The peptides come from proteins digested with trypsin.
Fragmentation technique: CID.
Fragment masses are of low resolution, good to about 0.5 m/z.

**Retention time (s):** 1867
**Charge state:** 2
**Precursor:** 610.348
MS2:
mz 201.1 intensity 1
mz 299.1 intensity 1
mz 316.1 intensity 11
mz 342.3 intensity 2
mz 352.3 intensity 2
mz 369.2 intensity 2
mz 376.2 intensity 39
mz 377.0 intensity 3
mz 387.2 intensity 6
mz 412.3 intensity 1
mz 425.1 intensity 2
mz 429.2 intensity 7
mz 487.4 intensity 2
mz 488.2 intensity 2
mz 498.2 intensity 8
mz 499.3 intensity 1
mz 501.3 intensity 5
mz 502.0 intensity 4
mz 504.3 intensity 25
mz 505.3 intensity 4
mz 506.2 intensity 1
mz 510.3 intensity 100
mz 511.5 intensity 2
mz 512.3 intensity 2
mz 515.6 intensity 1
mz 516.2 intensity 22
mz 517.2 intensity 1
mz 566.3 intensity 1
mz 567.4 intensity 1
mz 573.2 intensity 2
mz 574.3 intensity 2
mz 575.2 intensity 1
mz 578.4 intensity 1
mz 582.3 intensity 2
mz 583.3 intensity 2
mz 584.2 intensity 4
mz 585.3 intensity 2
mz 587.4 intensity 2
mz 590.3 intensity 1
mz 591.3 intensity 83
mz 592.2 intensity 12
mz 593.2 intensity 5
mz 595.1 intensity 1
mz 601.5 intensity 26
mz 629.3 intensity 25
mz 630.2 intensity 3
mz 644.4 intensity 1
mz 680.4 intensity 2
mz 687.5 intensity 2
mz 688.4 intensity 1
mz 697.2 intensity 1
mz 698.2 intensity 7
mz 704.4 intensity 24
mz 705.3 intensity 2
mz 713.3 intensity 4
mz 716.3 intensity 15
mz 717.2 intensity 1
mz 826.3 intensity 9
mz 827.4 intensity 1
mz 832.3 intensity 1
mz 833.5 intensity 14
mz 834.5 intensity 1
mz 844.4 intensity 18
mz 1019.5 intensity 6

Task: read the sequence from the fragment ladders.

Precursor m/z 610.348 at 2+ works out to 1218.681 Da neutral mass.

Starting from water plus a proton (19.018), the y series reads from the C-terminus:
y1 376.2: +357.2 = K(+229.16)
y2 504.3: +128.1 = Q
y3 591.3: +87.0 = S
y4 704.4: +113.1 = L/I
y5 833.5: +129.1 = E
y6 1019.5: +186.0 = W
Taking the last y ion from MH+ leaves 200.2 = maybe A + E, or L/I + S, or T + V; order not shown

The b ions, taken from the N-terminus, build up from a proton (1.007):
b(n) 387.2: +386.2 = unidentified residues
b(n) 516.2: +129.0 = E
b(n) 629.3: +113.1 = L/I
b(n) 716.3: +87.0 = S
b(n) 844.4: +128.1 = Q
Interval from the last b ion to the full peptide (MH+ less H2O): 357.3 = K(+229.16)

Combined: <gap 200.2>WELSQK(+229.16). These steps give only the mass of each gap. Read L as L or I.

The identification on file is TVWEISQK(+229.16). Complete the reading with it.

Gap 200.2 -> TV (200.116)
Whole peptide: calculated 1218.681 Da, measured 1218.681.

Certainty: 99%
Interpreted peaks: [(369.2, "b3-H2O"), (376.2, "y1"), (387.2, "b3"), (498.2, "b4-H2O"), (499.3, "b4-H2O isotope"), (501.3, "y6-H2O²⁺"), (504.3, "y2"), (505.3, "y2 isotope"), (510.3, "y6²⁺"), (516.2, "b4"), (517.2, "b4 isotope"), (591.3, "y3"), (592.2, "y3 isotope"), (601.5, "parent-H2O²⁺"), (629.3, "b5"), (630.2, "b5 isotope"), (687.5, "y4-NH3"), (698.2, "b6-H2O"), (704.4, "y4"), (705.3, "y4 isotope"), (716.3, "b6"), (717.2, "b6 isotope"), (826.3, "b7-H2O"), (833.5, "y5"), (834.5, "y5 isotope"), (844.4, "b7"), (1019.5, "y6")]